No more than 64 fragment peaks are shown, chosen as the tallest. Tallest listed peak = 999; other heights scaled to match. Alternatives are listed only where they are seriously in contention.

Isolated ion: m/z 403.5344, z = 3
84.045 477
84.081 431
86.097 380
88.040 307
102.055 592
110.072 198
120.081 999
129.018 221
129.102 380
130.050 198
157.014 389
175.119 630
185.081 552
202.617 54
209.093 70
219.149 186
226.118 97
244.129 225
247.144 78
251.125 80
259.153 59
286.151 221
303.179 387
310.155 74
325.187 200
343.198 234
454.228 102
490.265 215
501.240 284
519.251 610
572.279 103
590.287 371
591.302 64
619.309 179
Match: DKVFEADTQR
Posterior probability: 99%
Chemical formula: C51H81N15O19
Monoisotopic mass: 1207.5833 Da
Precursor error: -1.6 ppm
Matched intensity: 73%
Species: Caulobacter vibrioides
Observed mass: 1207.581 Da
Fragment ions: 120.081 -> imm F, 175.119 -> y1, 519.251 -> y4, 102.055 -> imm E, 84.045 -> imm E-H2O, 84.081 -> imm K-NH3, 303.179 -> y2, 590.287 -> y5, 88.040 -> a1, 501.240 -> y4-H2O, 343.198 -> b3, 244.129 -> b2, 286.151 -> y2-NH3, 490.265 -> b4, 325.187 -> b3-H2O, 219.149 -> VF-CO internal, 619.309 -> b5, 572.279 -> y5-H2O, 226.118 -> b2-H2O, 251.125 -> y4-H2O²⁺, 247.144 -> VF internal, 310.155 -> b5²⁺, 202.617 -> y3²⁺

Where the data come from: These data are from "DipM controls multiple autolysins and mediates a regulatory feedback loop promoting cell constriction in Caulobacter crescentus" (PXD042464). Sample origin: Caulobacter vibrioides. Sample details: strain: NA1000 derivative; material: cells; extract: anti-FLAG co-immunoprecipitation after formaldehyde crosslinking. Peptides were generated by digestion with trypsin. Instrument used: Q Exactive Plus. Fragmentation used: HCD.